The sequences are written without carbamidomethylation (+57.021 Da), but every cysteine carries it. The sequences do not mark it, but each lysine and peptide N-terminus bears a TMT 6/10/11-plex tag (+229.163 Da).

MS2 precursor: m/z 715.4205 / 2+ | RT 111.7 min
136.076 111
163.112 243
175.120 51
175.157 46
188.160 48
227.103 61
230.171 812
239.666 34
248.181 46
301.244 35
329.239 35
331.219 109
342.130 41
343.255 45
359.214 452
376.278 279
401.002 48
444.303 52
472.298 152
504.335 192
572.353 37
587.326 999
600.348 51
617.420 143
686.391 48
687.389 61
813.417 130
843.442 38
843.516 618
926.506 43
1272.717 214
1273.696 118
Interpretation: ELDPEIQK
Est. probability: 0.50
Next best: EIDPEIQK (confidence 0.50)
What each peak is for the leading candidate: 376.278 (y1), 504.335 (y2), 617.420 (y3), 843.516 (y5), 359.214 (b1), 472.298 (b2), 587.326 (b3), 813.417 (b5), 926.506 (b6), 331.219 (a1), 444.303 (a2), 227.103 (int(PE)), 342.130 (int(DPE)), 230.171 (intact tag)

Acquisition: Sample species: Mus musculus. Protein cleavage by trypsin. Acquisition was done on Q Exactive HF.